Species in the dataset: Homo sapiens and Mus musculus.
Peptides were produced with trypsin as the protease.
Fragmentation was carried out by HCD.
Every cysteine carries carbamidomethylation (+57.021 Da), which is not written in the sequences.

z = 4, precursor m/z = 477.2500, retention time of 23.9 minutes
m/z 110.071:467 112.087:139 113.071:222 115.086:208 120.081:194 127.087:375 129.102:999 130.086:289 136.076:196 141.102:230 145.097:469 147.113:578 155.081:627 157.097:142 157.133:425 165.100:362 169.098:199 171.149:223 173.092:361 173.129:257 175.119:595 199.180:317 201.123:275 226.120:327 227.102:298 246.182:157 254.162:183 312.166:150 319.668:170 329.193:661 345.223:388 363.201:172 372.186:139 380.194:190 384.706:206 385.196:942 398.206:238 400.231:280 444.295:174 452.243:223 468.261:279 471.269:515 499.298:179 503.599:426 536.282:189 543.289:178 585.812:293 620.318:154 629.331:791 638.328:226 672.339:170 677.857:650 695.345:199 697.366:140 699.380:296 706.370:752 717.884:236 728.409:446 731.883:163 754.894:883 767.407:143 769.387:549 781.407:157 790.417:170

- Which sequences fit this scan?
  ATGPAPGPSVDRETVAAPGR (99%)

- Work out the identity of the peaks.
  175.119 → y(1)
329.193 → y(3)
165.100 → y(3)++
400.231 → y(4)
471.269 → y(5)
536.282 → y(10)++
585.812 → y(11)++
629.331 → y(12)++
677.857 → y(13)++
452.243 → y(13)+++
706.370 → y(14)++
754.894 → y(15)++
503.599 → y(15)+++
790.417 → y(16)++
173.092 → b(2)
398.206 → b(5)
312.166 → y(3)-NH3
620.318 → y(12)-H2O++
697.366 → y(14)-H2O++
781.407 → y(16)-H2O++
155.081 → b(2)-H2O
380.194 → b(5)-H2O
145.097 → a(2)
141.102 → int. PA-CO
169.098 → int. PA
173.129 → int. TV-CO
201.123 → int. TV
226.120 → int. GPA
112.087 → Imm-R-NH3

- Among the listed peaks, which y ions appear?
  y1, y3, y4, y5, y10, y11, y12, y13, y14, y15 and y16.

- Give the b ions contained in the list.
  b2 and b5.

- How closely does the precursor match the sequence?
  The m/z should be 477.2499 in theory, so the error is +0.2 ppm.